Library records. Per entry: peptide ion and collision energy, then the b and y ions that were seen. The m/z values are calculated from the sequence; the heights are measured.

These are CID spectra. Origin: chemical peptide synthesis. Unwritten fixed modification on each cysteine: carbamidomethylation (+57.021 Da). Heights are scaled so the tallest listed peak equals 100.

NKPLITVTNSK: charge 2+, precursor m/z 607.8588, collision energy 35
234.14 0.4 [y2]
243.15 8.6 [b2]
325.18 0.1 [y6^2+]
334.21 0.1 [b6^2+]
340.20 0.4 [b3]
348.19 0.9 [y3]
434.27 0.1 [b8^2+]
438.26 0.1 [y8^2+]
449.24 3.1 [y4]
453.28 1.2 [b4]
486.79 6.4 [y9^2+]
491.29 0.2 [b9^2+]
534.81 0.5 [b10^2+]
548.30 2.2 [y5]
550.84 4.9 [y10^2+]
566.37 4.0 [b5]
649.35 9.7 [y6]
667.41 1.0 [b6]
762.44 4.9 [y7]
766.48 1.4 [b7]
867.53 0.8 [b8]
875.52 2.3 [y8]
972.57 100.0 [y9]
981.57 0.5 [b9]
1068.60 0.8 [b10]
1100.67 0.1 [y10]

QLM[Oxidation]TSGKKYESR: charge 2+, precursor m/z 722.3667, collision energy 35
262.15 18.0 [y2]
391.19 3.6 [y3]
445.74 0.5 [b8^2+]
477.75 1.7 [y8^2+]
490.23 2.5 [b4]
554.26 12.7 [y4]
577.27 0.5 [b5]
601.80 15.6 [y10^2+]
634.29 0.8 [b6]
635.31 0.8 [b11^2+]
658.34 6.7 [y11^2+]
682.35 100.0 [y5]
810.45 4.4 [y6]
867.47 10.1 [y7]
890.48 3.6 [b8]
954.50 9.4 [y8]
1055.55 6.7 [y9]
1182.58 14.8 [b10]
1202.58 6.5 [y10]
1269.61 1.3 [b11]

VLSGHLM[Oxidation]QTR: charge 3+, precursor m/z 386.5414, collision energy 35
175.12 20.6 [y1]
213.16 83.5 [b2]
276.13 1.9 [y4^2+]
276.17 1.9 [y2]
300.19 4.3 [b3]
304.18 1.2 [b6^2+]
332.68 7.1 [y5^2+]
357.21 2.9 [b4]
377.70 100.0 [b7^2+]
401.21 16.1 [y6^2+]
404.23 5.4 [y3]
429.72 8.9 [y7^2+]
441.73 11.7 [b8^2+]
492.25 1.2 [b9^2+]
494.27 3.1 [b5]
551.26 3.8 [y4]
607.36 0.1 [b6]
664.34 0.8 [y5]
801.40 0.2 [y6]